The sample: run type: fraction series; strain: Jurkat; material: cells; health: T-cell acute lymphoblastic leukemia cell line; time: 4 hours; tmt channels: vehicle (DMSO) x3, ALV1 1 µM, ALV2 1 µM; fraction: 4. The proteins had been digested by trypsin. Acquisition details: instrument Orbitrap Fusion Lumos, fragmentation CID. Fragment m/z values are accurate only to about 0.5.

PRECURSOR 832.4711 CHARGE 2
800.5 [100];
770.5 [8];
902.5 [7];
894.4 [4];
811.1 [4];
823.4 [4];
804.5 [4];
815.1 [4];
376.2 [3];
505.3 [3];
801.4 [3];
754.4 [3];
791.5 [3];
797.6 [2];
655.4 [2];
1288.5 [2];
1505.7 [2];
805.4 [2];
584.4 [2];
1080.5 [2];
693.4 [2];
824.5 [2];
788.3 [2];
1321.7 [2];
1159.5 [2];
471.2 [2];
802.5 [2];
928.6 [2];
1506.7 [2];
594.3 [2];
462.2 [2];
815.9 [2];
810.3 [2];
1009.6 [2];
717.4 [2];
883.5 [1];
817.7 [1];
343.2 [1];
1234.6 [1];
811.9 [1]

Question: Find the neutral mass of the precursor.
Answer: 1662.928 Da, found by subtracting 1.00728 from the m/z and multiplying the difference by 2.

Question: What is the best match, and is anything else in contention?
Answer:
1. [TMT6plex]-IQIADLM[Oxidation]EEK[TMT6plex]	confident, 99%

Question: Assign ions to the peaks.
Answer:
* 343.2 = b1
* 376.2 = y1
* 471.2 = b2
* 505.3 = y2
* 584.4 = b3
* 655.4 = b4
* 770.5 = b5
* 823.4 = precursor-H2O^2
* 883.5 = b6
* 894.4 = y5
* 1288.5 = b9

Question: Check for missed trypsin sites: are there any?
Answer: There are none.

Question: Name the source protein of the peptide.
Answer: Pyrin and HIN domain-containing protein 1 (PYHIN1, Q6K0P9), residues 46 to 55; it is shared, with other genes numbering 1.